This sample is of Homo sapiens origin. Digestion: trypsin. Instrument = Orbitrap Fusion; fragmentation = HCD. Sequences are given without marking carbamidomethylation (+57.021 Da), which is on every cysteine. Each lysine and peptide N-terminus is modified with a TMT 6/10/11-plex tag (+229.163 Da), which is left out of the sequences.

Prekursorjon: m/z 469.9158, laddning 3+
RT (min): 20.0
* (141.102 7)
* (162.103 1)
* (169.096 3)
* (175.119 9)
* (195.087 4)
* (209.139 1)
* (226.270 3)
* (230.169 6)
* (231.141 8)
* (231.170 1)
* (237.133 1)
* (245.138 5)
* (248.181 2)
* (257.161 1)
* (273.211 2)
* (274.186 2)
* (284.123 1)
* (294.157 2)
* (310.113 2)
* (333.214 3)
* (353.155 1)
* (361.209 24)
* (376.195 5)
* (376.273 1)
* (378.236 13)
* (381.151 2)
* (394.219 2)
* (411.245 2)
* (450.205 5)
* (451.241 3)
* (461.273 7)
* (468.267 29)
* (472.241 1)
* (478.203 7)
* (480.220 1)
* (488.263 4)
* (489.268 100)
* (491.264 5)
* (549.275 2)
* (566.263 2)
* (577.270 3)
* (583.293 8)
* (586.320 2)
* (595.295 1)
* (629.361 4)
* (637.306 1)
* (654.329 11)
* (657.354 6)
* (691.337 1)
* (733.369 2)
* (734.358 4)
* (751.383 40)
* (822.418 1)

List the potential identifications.
MQPAPADGHVR [0.99]

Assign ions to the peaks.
{"489.268": "b2", "751.383": "y7", "468.267": "y4", "361.209": "b1", "654.329": "y6", "175.119": "y1", "583.293": "y5", "141.102": "int. PA-CO", "461.273": "a2", "478.203": "int. PADGH", "657.354": "b4", "230.169": "cleaved tag", "376.195": "y7 2+", "629.361": "a4", "195.087": "int. GH", "734.358": "y7-NH3", "333.214": "a1", "169.096": "int. PA", "577.270": "int. PADGHV", "451.241": "y4-NH3", "310.113": "int. DGH", "566.263": "y5-NH3", "586.320": "b3", "274.186": "y2", "294.157": "int. GHV", "411.245": "y3", "733.369": "y7-H2O", "394.219": "y3-NH3", "381.151": "int. ADGH", "257.161": "y2-NH3", "284.123": "int. PAD", "237.133": "int. HV", "822.418": "y8", "637.306": "y6-NH3", "472.241": "b2-NH3", "209.139": "int. HV-CO"}